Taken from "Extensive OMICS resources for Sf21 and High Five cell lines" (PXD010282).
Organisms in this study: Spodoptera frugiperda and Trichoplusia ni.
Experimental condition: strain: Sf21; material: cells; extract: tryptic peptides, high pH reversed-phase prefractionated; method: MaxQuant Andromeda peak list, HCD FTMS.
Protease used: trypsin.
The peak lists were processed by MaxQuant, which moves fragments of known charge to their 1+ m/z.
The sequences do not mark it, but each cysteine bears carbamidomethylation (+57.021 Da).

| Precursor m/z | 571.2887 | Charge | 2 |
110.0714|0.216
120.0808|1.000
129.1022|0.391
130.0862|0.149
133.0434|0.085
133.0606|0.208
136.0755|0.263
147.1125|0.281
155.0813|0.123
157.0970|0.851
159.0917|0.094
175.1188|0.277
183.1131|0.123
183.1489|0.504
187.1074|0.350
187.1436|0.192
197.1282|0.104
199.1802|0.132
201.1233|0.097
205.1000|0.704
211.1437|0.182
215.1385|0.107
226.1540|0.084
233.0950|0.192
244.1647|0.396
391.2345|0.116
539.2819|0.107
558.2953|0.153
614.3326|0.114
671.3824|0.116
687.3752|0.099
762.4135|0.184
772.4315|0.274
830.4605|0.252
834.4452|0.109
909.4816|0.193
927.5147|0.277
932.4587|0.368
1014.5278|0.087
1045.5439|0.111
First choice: TMFGGVSAFPK (prob. 99%)
Mods: none | Elemental formula: C53H80N12O14S | Theoretical neutral mass: 1140.5638 Da | Bond coverage: 5 of 10 | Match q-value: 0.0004 | Residues the ladder does not order: T1-M2, G4-A8
Fragment ions:
ion	m/z
y1	147.1125
y2	244.1647
y3	391.2345
y8	762.4135
y9	909.4816
b2	233.0950
y1-H2O	129.1022
y1-NH3	130.0862
y2-H2O	226.1540
y7-H2O	687.3752
a2	205.1000
immonium F	120.0808